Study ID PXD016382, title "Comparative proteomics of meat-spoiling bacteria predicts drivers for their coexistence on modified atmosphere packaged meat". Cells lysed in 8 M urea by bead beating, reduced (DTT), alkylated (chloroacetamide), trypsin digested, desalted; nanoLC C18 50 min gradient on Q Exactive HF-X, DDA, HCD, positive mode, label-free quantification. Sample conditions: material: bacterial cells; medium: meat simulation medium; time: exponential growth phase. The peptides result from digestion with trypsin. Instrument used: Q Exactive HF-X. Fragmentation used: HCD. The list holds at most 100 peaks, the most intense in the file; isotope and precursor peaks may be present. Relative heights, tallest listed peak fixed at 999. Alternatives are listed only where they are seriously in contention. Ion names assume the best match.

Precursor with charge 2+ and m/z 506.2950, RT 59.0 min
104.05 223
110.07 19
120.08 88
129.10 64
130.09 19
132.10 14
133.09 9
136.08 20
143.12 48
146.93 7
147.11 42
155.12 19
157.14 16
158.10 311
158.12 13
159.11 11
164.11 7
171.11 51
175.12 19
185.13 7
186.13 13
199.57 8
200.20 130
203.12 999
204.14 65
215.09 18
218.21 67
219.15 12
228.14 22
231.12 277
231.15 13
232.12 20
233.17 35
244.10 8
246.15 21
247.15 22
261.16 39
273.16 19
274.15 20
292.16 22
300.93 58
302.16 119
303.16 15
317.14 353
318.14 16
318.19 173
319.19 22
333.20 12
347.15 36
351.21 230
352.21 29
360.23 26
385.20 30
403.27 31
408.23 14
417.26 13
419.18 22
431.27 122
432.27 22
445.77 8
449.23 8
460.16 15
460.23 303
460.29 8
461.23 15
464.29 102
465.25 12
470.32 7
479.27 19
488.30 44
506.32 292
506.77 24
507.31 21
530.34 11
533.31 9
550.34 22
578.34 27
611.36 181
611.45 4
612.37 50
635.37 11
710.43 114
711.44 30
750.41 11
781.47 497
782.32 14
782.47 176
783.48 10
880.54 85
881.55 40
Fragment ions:
147.11,y1
204.14,y2
351.21,y3
464.29,y4
611.36,y5
710.43,y6
781.47,y7
880.54,y8
231.12,b2
302.16,b3
129.10,y1-H2O
130.09,y1-NH3
186.13,y2-H2O
333.20,y3-H2O
203.12,a2
143.12,int VA-CO
171.11,int VA
219.15,int VF-CO
233.17,int FL-CO
247.15,int VF
261.16,int FL
318.19,int AVF
360.23,int VFL
408.23,int FLF
431.27,int AVFL
104.05,immonium M
120.08,immonium F
232.12,b2 13C
303.16,b3 13C
319.19,int AVF 13C
352.21,y3 13C
432.27,int AVFL 13C
612.37,y5 13C
711.44,y6 13C
782.47,y7 13C
783.48,y7 13C2
881.55,y8 13C
Best match: MVAVFLFGK
P(correct): 0.99
Close rivals: nothing close
Modifications: none | Error: +13.0 ppm | Intensity explained: 64% | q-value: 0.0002 | Source protein: DNA alkylation repair protein (RAK27_09790, A0AAW9K6R6) | Location: 53-61 | Species: Carnobacterium maltaromaticum | Neutral mass: 1010.575 Da | Residues whose order the peaks leave open: none